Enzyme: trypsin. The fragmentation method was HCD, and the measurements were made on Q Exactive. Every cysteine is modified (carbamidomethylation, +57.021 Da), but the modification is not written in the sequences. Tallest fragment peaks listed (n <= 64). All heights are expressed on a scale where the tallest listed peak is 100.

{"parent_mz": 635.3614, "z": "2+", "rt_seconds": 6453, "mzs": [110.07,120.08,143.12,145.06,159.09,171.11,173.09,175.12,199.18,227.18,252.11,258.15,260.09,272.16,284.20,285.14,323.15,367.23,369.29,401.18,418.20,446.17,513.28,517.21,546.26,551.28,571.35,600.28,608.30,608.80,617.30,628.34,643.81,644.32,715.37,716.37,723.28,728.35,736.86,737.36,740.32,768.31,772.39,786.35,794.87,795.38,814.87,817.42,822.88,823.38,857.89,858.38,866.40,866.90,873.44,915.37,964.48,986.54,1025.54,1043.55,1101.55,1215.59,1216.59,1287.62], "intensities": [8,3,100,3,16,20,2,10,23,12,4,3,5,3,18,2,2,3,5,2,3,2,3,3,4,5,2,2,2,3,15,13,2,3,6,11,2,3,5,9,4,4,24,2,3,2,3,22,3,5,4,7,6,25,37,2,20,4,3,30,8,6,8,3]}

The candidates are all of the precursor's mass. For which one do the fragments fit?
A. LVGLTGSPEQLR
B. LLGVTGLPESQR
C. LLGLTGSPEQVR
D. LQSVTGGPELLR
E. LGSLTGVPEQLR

Answer: C (LLGLTGSPEQVR). Matched b and y ions: 1 for A, 5 for B, 9 for C, 1 for D and 3 for E.

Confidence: very strong
Peaks accounted for:
y1 175.12
a2 199.18
b2 227.18
internal GLT 272.16
b3 284.20
y4-H2O 513.28
y5 628.34
y6 715.37
y7 772.39
y8 873.44
y9 986.54
y10-H2O 1025.54
y10 1043.55
Likely interfering peptide: GISGDWANHFTVAQNER/3 at m/z 634.63, with b2 171.11, b3 258.15, y3 418.20, y4 546.26, y5 617.30, y6 716.37, y7 817.42, y8 964.48, y9 1101.55, y10 1215.59